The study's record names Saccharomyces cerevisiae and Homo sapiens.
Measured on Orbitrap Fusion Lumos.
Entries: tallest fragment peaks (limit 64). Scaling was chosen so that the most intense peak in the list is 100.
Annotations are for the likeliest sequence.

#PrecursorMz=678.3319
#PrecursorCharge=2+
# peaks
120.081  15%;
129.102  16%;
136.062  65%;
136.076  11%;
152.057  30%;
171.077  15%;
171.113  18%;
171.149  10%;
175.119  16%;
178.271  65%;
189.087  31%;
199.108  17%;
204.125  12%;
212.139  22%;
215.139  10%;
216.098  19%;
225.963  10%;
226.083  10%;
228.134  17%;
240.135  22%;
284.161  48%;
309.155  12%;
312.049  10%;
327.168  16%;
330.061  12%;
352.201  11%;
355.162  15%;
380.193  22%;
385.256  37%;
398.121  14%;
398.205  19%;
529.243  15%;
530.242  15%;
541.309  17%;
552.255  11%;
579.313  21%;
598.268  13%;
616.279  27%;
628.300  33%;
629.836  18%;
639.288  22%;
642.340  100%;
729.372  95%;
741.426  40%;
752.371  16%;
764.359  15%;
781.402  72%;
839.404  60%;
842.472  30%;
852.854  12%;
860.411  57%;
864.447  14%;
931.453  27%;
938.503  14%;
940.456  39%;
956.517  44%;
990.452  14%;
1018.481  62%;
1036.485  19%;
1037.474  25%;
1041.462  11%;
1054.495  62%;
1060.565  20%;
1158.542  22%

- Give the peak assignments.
  y1 +R = 175.12, y3 +PL = 385.26, y4 +S[Phospho] = 552.26, y5 +S = 639.29, y6 +L = 752.37, y7 +S = 839.40, y8 +T = 940.46, y9 +N = 1054.50, b2 +ST = 189.09, y5-H3PO4 = 541.31, y7-H3PO4 = 741.43, y8-H3PO4 = 842.47, y9-H3PO4 = 956.52, y9-H2O = 1036.49, y9-NH3 = 1037.47, b2-H2O = 171.08, b3-H2O = 284.16, b4-H2O = 398.21

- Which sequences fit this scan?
  STINTSLSS[Phospho]PLR [95%]

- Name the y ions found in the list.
  y1, y3, y4, y5, y6, y7, y8 and y9.